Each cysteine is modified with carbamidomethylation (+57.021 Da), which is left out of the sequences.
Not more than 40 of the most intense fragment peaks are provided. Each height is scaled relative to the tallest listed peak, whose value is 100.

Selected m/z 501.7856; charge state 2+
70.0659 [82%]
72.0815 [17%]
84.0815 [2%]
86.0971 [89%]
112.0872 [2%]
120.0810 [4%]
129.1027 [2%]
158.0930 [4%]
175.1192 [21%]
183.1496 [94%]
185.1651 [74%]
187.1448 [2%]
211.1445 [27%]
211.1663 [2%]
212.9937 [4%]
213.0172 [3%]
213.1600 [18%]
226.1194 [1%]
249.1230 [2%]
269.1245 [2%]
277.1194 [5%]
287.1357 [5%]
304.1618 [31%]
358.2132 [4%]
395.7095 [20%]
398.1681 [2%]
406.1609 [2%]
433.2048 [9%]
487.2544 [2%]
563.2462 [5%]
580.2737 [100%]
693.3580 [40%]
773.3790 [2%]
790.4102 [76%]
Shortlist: {"IVPIFEER": 0.99}
Modifications: none
Molecular formula: C47H75N11O13
Precursor mass error: +2.1 ppm
Share of listed intensity explained: 98%
Order not shown by the fragments: I1-V2
Annotated peaks: 580.2737 y4, 183.1496 int PI-CO, 86.0971 imm(L/I), 70.0659 imm(P), 790.4102 y6, 185.1651 a2, 693.3580 y5, 304.1618 y2, 211.1445 int PI, 175.1192 y1, 395.7095 y6++, 213.1600 b2, 72.0815 imm(V), 433.2048 y3, 563.2462 y4-NH3, 277.1194 int FE, 287.1357 y2-NH3, 120.0810 imm(F), 358.2132 int PIF, 158.0930 y1-NH3, 773.3790 y6-NH3, 406.1609 int FEE, 112.0872 imm(R-NH3), 487.2544 int PIFE, 249.1230 int FE-CO

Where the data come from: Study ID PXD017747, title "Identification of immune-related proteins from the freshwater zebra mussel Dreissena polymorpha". The analysed material came from Dreissena polymorpha. Digestion enzyme: trypsin. Measured on Q Exactive HF.